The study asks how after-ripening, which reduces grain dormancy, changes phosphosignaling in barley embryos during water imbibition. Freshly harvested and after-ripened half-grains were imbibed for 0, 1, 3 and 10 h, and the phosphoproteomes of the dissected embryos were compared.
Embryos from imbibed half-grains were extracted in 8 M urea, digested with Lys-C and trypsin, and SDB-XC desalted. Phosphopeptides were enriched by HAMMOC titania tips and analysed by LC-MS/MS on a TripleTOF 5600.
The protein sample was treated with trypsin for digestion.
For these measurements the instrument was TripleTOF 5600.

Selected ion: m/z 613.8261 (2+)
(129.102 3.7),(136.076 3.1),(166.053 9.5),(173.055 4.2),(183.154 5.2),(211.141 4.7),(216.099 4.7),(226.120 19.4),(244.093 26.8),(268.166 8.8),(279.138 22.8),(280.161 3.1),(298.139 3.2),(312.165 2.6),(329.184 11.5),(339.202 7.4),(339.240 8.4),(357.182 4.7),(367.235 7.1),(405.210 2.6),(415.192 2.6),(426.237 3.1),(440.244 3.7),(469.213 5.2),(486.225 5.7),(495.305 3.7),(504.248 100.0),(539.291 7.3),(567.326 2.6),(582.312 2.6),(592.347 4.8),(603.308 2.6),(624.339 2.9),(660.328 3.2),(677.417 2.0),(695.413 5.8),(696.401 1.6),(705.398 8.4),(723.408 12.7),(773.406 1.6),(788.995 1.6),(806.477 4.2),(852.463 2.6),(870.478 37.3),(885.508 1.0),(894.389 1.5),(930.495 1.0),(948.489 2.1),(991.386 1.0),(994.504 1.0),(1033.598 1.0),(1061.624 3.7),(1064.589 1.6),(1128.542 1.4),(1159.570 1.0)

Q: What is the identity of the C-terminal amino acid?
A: Methionine (M).

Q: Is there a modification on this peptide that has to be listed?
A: Yes, record oxidation on M12.

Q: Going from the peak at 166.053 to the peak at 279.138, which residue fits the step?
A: The gap is 113.085, which matches leucine or isoleucine (L/I), residue mass 113.084.

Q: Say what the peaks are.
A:
166.053: y1+ +M[Oxidation]
279.138: y2+ +I
504.248: y4+ +PQ
603.308: y5+ +V
660.328: y6+ +G
870.478: y8+ +PL
173.055: b2+ +GD
244.093: b3+ +A
357.182: b4+ +L
624.339: b7+ +PLG
723.408: b8+ +V
806.477: y8-CH4SO+
705.398: b8-H2O+
930.495: b10-H2O+
216.099: a3+
329.184: a4+
695.413: a8+
226.120: int(PQ)
268.166: int(PLG)
339.202: int(PQI)
367.235: int(PLGV)
592.347: int(PLGVPQ)

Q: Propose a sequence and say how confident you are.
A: GDALPLGVPQIM[Oxidation] (99%)

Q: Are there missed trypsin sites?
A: None.

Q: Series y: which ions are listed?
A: y1, y2, y4, y5, y6 and y8.